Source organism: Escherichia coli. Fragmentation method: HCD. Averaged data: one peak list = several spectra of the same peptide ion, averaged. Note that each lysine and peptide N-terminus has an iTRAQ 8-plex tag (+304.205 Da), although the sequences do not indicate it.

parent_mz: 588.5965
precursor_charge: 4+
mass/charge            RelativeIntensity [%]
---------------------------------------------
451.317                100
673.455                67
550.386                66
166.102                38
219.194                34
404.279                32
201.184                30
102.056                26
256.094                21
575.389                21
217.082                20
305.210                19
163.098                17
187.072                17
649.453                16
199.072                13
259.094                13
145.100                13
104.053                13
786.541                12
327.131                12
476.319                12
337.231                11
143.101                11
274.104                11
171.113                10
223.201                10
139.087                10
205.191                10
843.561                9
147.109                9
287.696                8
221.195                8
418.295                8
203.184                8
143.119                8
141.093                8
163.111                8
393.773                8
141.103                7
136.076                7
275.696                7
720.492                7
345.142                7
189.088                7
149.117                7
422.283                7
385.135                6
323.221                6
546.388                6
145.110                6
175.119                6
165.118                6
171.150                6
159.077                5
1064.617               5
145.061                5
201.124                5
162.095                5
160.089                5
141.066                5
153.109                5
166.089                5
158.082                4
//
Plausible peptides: {"VAVVLGESEVAN[+0.9840]GTAVVK": "99%"}
Molecular formula: C90[13C]14H179N25[15N]2O33; Share of listed intensity explained: 45%; Protein's organism: Escherichia coli; Residues whose order the peaks leave open: A2-V4, E7-V10, A11-T14
Peak labels: E immonium = 102.056, int GES-H2O = 256.094, int GES = 274.104, y2^2 = 275.696, tag ion = 305.210, int AN[+0.9840]GT = 345.142, b1 = 404.279, y1 = 451.317, a3 = 546.388, y2 = 550.386, y3 = 649.453, b4 = 673.455, y4 = 720.492, b5 = 786.541, b6 = 843.561, y8 = 1064.617